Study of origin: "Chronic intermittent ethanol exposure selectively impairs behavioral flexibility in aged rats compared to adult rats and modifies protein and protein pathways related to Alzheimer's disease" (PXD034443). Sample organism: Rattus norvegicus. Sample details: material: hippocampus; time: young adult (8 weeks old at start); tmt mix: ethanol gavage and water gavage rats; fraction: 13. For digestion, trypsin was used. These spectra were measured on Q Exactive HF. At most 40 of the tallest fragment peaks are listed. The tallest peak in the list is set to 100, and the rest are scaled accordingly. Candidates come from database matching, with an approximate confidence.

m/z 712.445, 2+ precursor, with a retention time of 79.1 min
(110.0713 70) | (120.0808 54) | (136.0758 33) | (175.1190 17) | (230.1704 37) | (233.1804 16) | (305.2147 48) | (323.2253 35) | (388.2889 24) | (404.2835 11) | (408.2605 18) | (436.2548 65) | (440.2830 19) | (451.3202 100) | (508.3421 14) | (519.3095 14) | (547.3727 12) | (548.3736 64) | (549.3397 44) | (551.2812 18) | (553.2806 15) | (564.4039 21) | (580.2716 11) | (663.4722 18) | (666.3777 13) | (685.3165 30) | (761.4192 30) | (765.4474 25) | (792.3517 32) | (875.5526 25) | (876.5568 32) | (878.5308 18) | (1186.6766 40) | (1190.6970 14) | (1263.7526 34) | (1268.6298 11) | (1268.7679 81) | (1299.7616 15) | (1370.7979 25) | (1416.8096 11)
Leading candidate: [TMTpro]-MLPDVLK[TMTpro]
Chance of being right: 0.99
Not ruled out: none found
PTMs: a TMTpro tag on the N-terminus and a TMTpro tag on K7 | Molecular formula: C53[13C]14H116N10[15N]4O16S | Calculated monoisotopic mass: 1422.8766 Da | Matched intensity: 31% | Backbone bonds with an ion: 5 of 6 | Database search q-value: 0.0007 | Taxon: Rattus norvegicus | Order not shown by the fragments: P3-D4
Annotation:
(110.0713 70) = n/a | (120.0808 54) = n/a | (136.0758 33) = n/a | (175.1190 17) = n/a | (230.1704 37) = n/a | (233.1804 16) = n/a | (305.2147 48) = intact tag | (323.2253 35) = n/a | (388.2889 24) = n/a | (404.2835 11) = n/a | (408.2605 18) = a1 | (436.2548 65) = b1 | (440.2830 19) = n/a | (451.3202 100) = y1 | (508.3421 14) = n/a | (519.3095 14) = n/a | (547.3727 12) = y2-NH3 | (548.3736 64) = n/a | (549.3397 44) = b2 | (551.2812 18) = n/a | (553.2806 15) = n/a | (564.4039 21) = y2 | (580.2716 11) = n/a | (663.4722 18) = y3 | (666.3777 13) = n/a | (685.3165 30) = n/a | (761.4192 30) = b4 | (765.4474 25) = n/a | (792.3517 32) = n/a | (875.5526 25) = y5 | (876.5568 32) = n/a | (878.5308 18) = n/a | (1186.6766 40) = n/a | (1190.6970 14) = n/a | (1263.7526 34) = n/a | (1268.6298 11) = n/a | (1268.7679 81) = n/a | (1299.7616 15) = n/a | (1370.7979 25) = n/a | (1416.8096 11) = n/a